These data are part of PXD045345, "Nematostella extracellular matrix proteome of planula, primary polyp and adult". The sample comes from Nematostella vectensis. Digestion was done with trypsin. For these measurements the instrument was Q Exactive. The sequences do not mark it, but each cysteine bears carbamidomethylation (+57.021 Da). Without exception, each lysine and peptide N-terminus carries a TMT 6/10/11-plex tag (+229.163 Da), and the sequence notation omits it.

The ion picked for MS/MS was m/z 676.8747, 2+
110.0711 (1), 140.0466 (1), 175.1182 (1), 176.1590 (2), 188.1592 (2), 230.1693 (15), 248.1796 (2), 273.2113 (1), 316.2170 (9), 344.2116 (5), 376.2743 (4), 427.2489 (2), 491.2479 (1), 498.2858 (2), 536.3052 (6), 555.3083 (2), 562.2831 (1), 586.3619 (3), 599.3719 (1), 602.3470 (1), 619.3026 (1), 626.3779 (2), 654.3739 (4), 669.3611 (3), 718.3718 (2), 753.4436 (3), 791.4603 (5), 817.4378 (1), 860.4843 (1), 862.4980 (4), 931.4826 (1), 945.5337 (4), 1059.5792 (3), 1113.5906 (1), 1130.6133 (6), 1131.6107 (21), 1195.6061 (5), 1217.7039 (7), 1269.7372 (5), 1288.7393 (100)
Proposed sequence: NM[Oxidation]AGVVCK (0.99)
PTMs: oxidation on M2
Monoisotopic mass: 1351.7358 Da
Precursor error: -0.7 ppm
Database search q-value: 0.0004
Order taken from the database: none
Fragment matches: 376.2743 y1 | 536.3052 y2 | 791.4603 y5 | 862.4980 y6 | 344.2116 b1 | 491.2479 b2 | 562.2831 b3 | 619.3026 b4 | 718.3718 b5 | 817.4378 b6 | 945.5337 y7-CH4SO | 427.2489 b2-CH4SO | 498.2858 b3-CH4SO | 555.3083 b4-CH4SO | 654.3739 b5-CH4SO | 753.4436 b6-CH4SO | 316.2170 a1 | 230.1693 tag ion